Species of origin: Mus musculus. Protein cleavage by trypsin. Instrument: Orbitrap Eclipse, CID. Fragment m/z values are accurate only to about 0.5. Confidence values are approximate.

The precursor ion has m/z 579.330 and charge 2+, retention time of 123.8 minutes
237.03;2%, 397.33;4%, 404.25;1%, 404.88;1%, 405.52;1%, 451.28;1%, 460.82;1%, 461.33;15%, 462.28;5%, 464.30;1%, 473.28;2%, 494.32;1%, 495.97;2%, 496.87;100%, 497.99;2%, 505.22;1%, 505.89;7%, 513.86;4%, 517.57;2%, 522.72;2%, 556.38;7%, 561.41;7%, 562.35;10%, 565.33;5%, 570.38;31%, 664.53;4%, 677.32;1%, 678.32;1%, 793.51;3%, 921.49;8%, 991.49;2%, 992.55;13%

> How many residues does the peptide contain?
A total of 7 residues.

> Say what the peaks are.
237.03 (y2), 570.38 (precursor-H2O++), 664.53 (b3), 793.51 (b4), 921.49 (b5), 992.55 (b6)

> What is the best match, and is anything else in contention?
#1 (+304.21)-VLFEQAF [99%]